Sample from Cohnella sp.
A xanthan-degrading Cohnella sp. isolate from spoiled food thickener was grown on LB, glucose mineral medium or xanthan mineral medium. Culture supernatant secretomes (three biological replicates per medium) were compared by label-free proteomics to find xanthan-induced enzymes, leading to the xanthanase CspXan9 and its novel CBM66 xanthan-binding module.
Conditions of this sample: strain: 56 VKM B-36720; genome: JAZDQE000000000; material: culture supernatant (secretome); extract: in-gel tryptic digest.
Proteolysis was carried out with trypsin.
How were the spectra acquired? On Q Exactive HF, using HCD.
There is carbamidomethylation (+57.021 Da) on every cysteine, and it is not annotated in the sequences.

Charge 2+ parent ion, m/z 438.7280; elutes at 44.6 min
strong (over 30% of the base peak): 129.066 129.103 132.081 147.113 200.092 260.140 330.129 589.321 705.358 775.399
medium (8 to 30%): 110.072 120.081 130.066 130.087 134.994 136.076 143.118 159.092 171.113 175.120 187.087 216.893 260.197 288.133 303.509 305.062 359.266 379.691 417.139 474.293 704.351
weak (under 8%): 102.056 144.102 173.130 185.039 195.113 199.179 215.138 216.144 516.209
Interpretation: TWDDLVK
ID confidence: secure
Modifications: none; Intensity explained: 47%; Bond coverage: 5 of 6; Observed mass: 875.441 Da
Ions assigned:
* 129.103 = y1-H2O
* 130.087 = y1-NH3
* 147.113 = y1
* 159.092 = imm(W)
* 260.140 = a2
* 288.133 = b2
* 359.266 = y3
* 379.691 = y6-NH3^2
* 417.139 = int WDD
* 474.293 = y4
* 589.321 = y5
* 775.399 = y6